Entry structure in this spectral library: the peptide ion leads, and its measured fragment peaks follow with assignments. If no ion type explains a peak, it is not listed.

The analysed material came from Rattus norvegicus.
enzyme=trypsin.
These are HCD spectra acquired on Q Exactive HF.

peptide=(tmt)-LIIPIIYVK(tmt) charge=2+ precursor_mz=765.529
263.140 : 100 internal YV
961.632 : 83 y6
569.423 : 81 b3
456.339 : 72 b2
230.171 : 60 intact tag
376.277 : 49 y1
343.255 : 40 b1
638.411 : 20 y3
136.076 : 16 Y immonium
315.261 : 15 a1
183.150 : 14 internal IP-CO
475.347 : 14 y2
211.145 : 11 internal IP
1187.794 : 10 y8
324.230 : 8 internal IIP
751.492 : 7 y4
428.348 : 7 a2
541.427 : 7 a3
892.647 : 6 b6
779.553 : 5 b5
Certainty: 99%

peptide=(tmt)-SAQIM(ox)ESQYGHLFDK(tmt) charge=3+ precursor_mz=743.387
230.171 : 100 intact tag
376.277 : 84 y1
722.056 : 79 precursor-CH4SO+++
110.072 : 73 H immonium
638.373 : 53 y3
751.461 : 33 y4
136.076 : 27 Y immonium
120.081 : 18 F immonium
101.072 : 16 Q immonium
945.532 : 16 y6
491.308 : 15 y2
739.365 : 14 b11++
927.548 : 14 y6-H2O
629.384 : 13 b4
444.765 : 13 y5++
Certainty: 99%

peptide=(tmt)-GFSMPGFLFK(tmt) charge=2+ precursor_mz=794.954
230.171 : 100 intact tag
376.276 : 67 y1
937.574 : 60 y6
652.334 : 40 b4
120.081 : 33 F immonium
523.346 : 31 y2
521.293 : 30 b3
624.339 : 20 a4
434.261 : 12 b2
636.431 : 12 y3
1066.557 : 12 b8
785.944 : 10 precursor-H2O++
1213.631 : 9 b9
1038.566 : 8 a8
287.193 : 8 b1
953.481 : 8 b7
406.266 : 7 a2
1155.643 : 7 y8
925.479 : 6 a7
Certainty: 99%

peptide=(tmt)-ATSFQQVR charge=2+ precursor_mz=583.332
230.171 : 100 intact tag
175.119 : 57 y1
301.208 : 43 b1
574.316 : 25 precursor-H2O++
273.213 : 19 a1
764.412 : 16 b5
865.463 : 14 y7
158.093 : 14 y1-NH3
636.358 : 11 b4
892.477 : 10 b6
991.551 : 9 b7
489.293 : 9 b3
112.088 : 8 R-NH3 immonium
120.081 : 8 F immonium
101.072 : 6 Q immonium
Certainty: 99%

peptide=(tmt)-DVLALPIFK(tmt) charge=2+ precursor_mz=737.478
230.171 : 100 intact tag
376.277 : 86 y1
733.486 : 59 y4
741.470 : 42 b5
628.388 : 40 b4
120.081 : 38 F immonium
523.348 : 28 y2
557.358 : 20 b3
345.197 : 17 b1
846.563 : 16 y5
917.592 : 15 y6
444.266 : 14 b2
1030.684 : 12 y7
Certainty: 99%

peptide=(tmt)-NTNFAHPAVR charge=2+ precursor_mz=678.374
110.072 : 100 H immonium
230.171 : 97 intact tag
175.120 : 70 y1
669.864 : 51 precursor-NH3++
579.336 : 47 y5
669.362 : 22 precursor-H2O++
777.416 : 22 b5
442.279 : 21 y4
914.476 : 20 b6
344.214 : 15 b1
425.253 : 13 y4-NH3
1012.539 : 13 y9
650.385 : 12 y6
886.481 : 11 a6
559.309 : 11 b3
706.384 : 10 b4
Certainty: 99%